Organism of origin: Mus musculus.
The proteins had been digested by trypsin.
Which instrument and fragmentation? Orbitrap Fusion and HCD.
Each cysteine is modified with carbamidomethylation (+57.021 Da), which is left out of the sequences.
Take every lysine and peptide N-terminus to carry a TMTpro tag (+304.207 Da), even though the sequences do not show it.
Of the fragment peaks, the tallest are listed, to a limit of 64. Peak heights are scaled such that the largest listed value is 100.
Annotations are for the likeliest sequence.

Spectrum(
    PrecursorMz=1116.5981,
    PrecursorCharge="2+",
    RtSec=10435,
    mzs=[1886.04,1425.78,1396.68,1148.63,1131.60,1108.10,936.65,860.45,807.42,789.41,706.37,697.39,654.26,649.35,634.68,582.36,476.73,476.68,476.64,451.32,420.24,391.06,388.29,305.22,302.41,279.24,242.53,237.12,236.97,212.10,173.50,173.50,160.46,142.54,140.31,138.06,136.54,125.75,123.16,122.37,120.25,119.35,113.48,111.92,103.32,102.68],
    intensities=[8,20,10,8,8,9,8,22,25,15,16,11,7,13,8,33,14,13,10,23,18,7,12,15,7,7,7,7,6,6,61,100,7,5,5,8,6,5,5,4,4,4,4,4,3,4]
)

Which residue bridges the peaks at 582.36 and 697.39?
That is a gap of 115.03, so it matches aspartate (D) (residue mass 115.03).

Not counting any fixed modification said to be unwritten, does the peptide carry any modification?
Modifications to report: none.

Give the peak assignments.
{"y1+": 451.32, "y2+": 582.36, "y3+": 697.39, "y4+": 860.45, "y9+": 1425.78, "b1+": 420.24, "b4+": 649.35, "b5+": 706.37, "b6+": 807.42, "b9+": 1131.60, "b6-H2O+": 789.41, "p-NH3++": 1108.10, "intact tag": 305.22}

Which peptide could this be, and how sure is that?
DGTAGTPNLQLYDMK
Match confidence: secure
Also possible: none close